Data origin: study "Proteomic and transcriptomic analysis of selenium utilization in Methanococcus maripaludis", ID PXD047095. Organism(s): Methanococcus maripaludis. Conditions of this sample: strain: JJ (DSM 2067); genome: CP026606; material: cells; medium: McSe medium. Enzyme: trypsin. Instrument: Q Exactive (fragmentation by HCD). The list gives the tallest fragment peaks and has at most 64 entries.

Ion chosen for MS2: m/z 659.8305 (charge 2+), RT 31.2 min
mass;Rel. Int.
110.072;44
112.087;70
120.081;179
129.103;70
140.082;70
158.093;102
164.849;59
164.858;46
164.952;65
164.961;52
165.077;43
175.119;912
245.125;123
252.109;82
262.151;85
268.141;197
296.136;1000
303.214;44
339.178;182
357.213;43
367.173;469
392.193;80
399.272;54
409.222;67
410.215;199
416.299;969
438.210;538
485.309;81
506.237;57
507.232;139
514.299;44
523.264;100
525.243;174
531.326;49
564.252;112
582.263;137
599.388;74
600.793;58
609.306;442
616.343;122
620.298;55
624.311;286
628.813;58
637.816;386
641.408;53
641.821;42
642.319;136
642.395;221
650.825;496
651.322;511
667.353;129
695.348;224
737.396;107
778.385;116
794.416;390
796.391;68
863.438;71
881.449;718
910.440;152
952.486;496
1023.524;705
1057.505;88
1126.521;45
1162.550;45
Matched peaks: 110.072 is immonium H, 112.087 is immonium R-NH3, 120.081 is immonium F, 158.093 is y1-NH3, 175.119 is y1, 245.125 is y2-NH3, 262.151 is y2, 268.141 is a2, 296.136 is b2, 339.178 is a3, 367.173 is b3, 392.193 is y3-NH3, 409.222 is y3, 410.215 is a4, 438.210 is b4, 506.237 is y4-NH3, 507.232 is b5-H2O, 523.264 is y4, 525.243 is b5, 564.252 is b6-H2O, 582.263 is b6, 600.793 is y11-NH3(2+), 609.306 is y11(2+), 624.311 is y5, 650.825 is p-H2O(2+), 651.322 is p-NH3(2+), 667.353 is a7, 695.348 is b7, 737.396 is y6, 778.385 is b8-H2O, 794.416 is y7, 796.391 is b8, 863.438 is y8-H2O, 881.449 is y8, 910.440 is b9, 952.486 is y9, 1023.524 is y10, 1057.505 is b10, 1126.521 is b11-H2O
Sequence: TH(cam)AASGITNFSR
Est. probability: 0.45
Other possibilities: (cam)-THAASGITNFSR (0.30); something unlisted (0.25)
Positional isomers that this scan does not fully resolve.
Observed mass: 1317.646 Da